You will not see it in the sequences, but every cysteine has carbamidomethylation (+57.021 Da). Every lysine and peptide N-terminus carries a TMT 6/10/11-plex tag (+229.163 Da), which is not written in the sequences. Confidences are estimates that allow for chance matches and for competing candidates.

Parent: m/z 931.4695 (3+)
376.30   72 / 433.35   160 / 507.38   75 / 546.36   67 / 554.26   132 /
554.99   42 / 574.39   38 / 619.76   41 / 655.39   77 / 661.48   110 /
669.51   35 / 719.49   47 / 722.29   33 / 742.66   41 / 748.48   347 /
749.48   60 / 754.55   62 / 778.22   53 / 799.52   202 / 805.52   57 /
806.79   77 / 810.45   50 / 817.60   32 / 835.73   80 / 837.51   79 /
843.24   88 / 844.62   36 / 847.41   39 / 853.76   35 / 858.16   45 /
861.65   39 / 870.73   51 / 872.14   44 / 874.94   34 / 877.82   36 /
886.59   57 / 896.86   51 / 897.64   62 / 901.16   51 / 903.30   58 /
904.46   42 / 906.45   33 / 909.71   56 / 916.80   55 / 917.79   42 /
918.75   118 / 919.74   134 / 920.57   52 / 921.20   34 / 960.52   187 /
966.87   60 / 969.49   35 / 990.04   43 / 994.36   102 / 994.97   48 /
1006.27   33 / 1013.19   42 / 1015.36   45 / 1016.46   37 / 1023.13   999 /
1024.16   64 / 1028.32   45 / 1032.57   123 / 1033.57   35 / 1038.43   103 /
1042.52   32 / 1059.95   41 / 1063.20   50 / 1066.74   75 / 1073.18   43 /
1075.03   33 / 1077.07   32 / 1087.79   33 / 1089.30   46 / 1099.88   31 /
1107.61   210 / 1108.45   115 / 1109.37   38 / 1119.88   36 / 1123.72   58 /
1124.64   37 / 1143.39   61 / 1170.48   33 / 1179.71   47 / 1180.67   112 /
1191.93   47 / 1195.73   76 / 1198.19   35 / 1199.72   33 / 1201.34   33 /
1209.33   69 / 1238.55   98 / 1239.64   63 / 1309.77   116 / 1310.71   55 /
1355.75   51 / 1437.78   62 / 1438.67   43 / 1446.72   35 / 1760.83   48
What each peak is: y1 +K (376.30); y2 +G (433.35); y3 +L (546.36); y4 +D (661.48); y5 +S (748.48); y6 +I (861.65); y8 +GN (1032.57); y9 +Y (1195.73); y10 +C (1355.75); y13^2 +MAQ (843.24); y16^2 +ELF (1038.43); b5 (847.41); b6 +L (960.52); b7 +F (1107.61); b7^2 (554.26); b8 +M (1238.55); b9 +A (1309.77); b10 +Q (1437.78); b10^2 (719.49); b11^2 +C (799.52); b12 +Y (1760.83); b15^2 +GNI (1023.13); b18^2 +SDL (1180.67); y5 13C (749.48); y8 13C (1033.57); b7 13C (1108.45); b8 13C (1239.64); b9 13C (1310.71); b10 13C (1438.67)
Shortlist:
1) DYPLELFMAQCYGNISDLGK (0.99)
Modifications: only the fixed ones | Intensity explained: 52% | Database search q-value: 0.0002 | Protein: 2-oxoisovalerate dehydrogenase subunit alpha, mitochondrial (BCKDHA, P12694)

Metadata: The sample comes from Homo sapiens. Cleaved with trypsin. The measurements used Orbitrap Fusion Lumos as the mass spectrometer and CID for fragmentation. Low-resolution MS/MS; allow 0.5 m/z on fragment masses.